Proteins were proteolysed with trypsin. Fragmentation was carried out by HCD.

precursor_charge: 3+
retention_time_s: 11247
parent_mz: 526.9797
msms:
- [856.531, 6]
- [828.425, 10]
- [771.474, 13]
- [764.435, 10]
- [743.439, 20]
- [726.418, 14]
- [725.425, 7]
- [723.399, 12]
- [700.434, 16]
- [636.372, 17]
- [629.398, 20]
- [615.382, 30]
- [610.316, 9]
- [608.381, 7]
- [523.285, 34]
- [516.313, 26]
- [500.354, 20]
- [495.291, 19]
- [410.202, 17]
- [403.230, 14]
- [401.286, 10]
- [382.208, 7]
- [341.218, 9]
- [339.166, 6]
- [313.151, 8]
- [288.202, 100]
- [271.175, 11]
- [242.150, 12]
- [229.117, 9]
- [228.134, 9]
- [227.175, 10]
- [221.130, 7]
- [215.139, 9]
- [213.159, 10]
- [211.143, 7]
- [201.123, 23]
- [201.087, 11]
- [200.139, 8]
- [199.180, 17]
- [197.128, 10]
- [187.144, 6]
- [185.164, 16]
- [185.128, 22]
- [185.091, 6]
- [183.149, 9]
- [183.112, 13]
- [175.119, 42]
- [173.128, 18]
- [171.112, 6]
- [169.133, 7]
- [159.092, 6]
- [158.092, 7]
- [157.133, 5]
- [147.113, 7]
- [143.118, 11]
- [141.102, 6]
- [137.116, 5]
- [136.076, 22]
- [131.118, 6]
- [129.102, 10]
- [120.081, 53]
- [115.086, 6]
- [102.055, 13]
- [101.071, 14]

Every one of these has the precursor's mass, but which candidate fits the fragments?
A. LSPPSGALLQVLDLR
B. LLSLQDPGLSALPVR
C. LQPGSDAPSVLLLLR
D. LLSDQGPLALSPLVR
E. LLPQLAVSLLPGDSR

Which one? A, LSPPSGALLQVLDLR. A count of matched b and y ions gives 10 for A, 2 for B, 4 for C, 2 for D and 2 for E.

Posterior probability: 99%
Ion assignments: immonium Q = 101.071 | y1-NH3 = 158.092 | a2 = 173.128 | y1 = 175.119 | b2-H2O = 183.112 | b2 = 201.123 | int. GAL = 242.150 | y2-NH3 = 271.175 | y2 = 288.202 | int. PSGA = 313.151 | int. PPSG = 339.166 | int. LQV = 341.218 | y3 = 403.230 | int. PPSGA = 410.202 | y4 = 516.313 | int. PPSGAL = 523.285 | b7 = 610.316 | y5 = 615.382 | b8 = 723.399 | y6-H2O = 725.425 | y6-NH3 = 726.418 | y6 = 743.439 | y7 = 856.531